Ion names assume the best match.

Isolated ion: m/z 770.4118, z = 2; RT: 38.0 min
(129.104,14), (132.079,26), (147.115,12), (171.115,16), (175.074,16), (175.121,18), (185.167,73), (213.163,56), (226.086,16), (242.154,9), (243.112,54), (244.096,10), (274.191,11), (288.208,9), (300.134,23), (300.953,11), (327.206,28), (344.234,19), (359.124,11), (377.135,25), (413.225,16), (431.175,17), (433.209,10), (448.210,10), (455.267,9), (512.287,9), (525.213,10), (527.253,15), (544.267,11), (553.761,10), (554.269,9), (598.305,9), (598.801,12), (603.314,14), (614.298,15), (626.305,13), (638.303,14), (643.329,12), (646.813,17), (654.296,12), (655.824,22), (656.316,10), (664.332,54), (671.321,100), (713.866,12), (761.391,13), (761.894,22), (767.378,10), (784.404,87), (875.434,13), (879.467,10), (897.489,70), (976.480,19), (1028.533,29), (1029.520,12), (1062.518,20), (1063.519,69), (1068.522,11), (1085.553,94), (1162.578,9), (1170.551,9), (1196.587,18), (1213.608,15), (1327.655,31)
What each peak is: 129.104 -> y1-18, 147.115 -> y1, 171.115 -> int(LG), 185.167 -> a2, 213.163 -> b2, 243.112 -> int(NQ), 300.134 -> int(NQG), 327.206 -> b3, 413.225 -> y3, 431.175 -> int(NQGM), 455.267 -> b4, 512.287 -> b5, 598.305 -> y11-18^2, 598.801 -> y11-17^2, 614.298 -> y5, 626.305 -> b6-17, 643.329 -> b6, 654.296 -> y6-17, 655.824 -> y12-17^2, 664.332 -> y12^2, 671.321 -> y6, 713.866 -> y13^2, 761.894 -> precursor-17^2, 767.378 -> y7-17, 784.404 -> y7, 879.467 -> y8-18, 897.489 -> y8, 1028.533 -> y9, 1068.522 -> y10-17, 1085.553 -> y10, 1196.587 -> y11-17, 1213.608 -> y11, 1327.655 -> y12
First choice: LVNQGMILGSNHEK
Confidence: 99%
Modified residues: none
Elemental formula: C65H110N20O21S
Calculated monoisotopic mass: 1538.7875 Da
Precursor error: +14.0 ppm
Matched intensity: 67%
Bond coverage: 11 of 13
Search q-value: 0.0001
Order not fixed by the main ion series: S10-N11, H12-E13

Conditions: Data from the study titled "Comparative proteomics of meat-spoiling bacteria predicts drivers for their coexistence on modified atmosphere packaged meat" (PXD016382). The sample: material: bacterial cells; medium: meat simulation medium; time: exponential growth phase. The peptides come from proteins digested with trypsin. Fragmentation by HCD; spectra measured on Q Exactive HF-X.